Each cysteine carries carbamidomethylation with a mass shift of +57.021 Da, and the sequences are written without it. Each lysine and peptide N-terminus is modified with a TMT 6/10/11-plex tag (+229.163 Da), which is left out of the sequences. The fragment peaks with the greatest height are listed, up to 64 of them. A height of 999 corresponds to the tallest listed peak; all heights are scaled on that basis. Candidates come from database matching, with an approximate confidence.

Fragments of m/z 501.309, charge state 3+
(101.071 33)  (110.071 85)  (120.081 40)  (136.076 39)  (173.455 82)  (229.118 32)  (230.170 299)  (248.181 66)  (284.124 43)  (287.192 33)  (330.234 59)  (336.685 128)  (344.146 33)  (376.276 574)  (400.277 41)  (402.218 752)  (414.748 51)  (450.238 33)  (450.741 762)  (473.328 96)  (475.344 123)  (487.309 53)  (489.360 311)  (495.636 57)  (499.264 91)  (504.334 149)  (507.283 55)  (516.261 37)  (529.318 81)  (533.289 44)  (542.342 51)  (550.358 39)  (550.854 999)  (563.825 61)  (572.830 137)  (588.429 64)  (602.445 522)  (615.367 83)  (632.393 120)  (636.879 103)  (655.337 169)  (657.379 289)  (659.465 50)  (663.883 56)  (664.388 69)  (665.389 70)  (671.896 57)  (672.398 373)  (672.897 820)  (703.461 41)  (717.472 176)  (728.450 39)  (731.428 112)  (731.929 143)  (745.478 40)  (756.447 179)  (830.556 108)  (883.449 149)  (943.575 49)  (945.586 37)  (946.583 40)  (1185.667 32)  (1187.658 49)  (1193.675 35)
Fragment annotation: internal-LD 229.118, intact tag 230.170, b1+ 287.192, b4++ 336.685, y1+ 376.276, b2+ 402.218, b6++ 450.741, y2+ 489.360, parent-NH3+++ 495.636, internal-DNRL 499.264, b7++ 507.283, b3+ 516.261, y7-NH3++ 542.342, y7++ 550.854, b8++ 563.825, y3+ 602.445, b4-NH3+ 655.337, y4+ 717.472, y5+ 830.556, b6-NH3+ 883.449
Ranked matches: {"GDNRLDLLK": "99%"}
Mods: only the fixed ones
Molecular formula: C60[13C]8H118N16[15N]2O19
Calculated monoisotopic mass: 1500.9030 Da
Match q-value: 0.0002
Protein: Isoleucine--tRNA ligase, cytoplasmic (IARS1, P41252)
Residues: 1105-1113
Taxon: Homo sapiens

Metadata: In terms of species, the sample is from Homo sapiens. Conditions of this sample: material: sperm from semen; clinical group: normal. Protein cleavage by trypsin. Tandem mass spectra were obtained on Orbitrap Fusion by means of HCD fragmentation.